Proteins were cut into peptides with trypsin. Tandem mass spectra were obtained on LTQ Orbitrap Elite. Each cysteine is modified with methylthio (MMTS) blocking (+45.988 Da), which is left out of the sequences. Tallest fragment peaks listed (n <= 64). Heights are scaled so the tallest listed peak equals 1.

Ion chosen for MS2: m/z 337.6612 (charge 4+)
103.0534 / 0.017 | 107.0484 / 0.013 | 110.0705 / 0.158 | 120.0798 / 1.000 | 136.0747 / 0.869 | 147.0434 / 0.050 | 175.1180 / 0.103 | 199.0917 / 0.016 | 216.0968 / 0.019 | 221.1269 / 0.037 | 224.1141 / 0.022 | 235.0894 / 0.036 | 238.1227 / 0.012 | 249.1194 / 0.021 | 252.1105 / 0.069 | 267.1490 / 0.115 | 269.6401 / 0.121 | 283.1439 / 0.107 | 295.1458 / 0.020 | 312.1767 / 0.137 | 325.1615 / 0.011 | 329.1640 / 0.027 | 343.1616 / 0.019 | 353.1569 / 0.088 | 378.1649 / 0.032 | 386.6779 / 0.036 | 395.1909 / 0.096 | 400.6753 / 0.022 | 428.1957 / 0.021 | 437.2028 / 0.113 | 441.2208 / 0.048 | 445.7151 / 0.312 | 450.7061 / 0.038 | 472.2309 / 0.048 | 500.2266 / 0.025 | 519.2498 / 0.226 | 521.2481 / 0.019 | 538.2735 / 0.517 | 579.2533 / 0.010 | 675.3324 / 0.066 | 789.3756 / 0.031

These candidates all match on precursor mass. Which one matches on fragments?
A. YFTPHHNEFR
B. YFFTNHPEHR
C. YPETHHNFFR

B = YFFTNHPEHR. b and y ions matched: 3 for A, 10 for B and 1 for C.

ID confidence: very strong
Annotated peaks:
m/z 110.0705: imm H
m/z 120.0798: imm F
m/z 136.0747: imm Y
m/z 175.1180: y1
m/z 216.0968: int TN
m/z 224.1141: int NH-28
m/z 252.1105: int NH
m/z 267.1490: int FF-28
m/z 269.6401: y4^2
m/z 283.1439: a2
m/z 295.1458: int FF
m/z 312.1767: y2
m/z 329.1640: y5-18^2
m/z 353.1569: int TNH
m/z 386.6779: y6-17^2
m/z 395.1909: y6^2
m/z 437.2028: y7-17^2
m/z 441.2208: y3
m/z 445.7151: y7^2
m/z 500.2266: int FTNH
m/z 519.2498: y8^2
m/z 521.2481: y4-17
m/z 538.2735: y4
m/z 675.3324: y5
m/z 789.3756: y6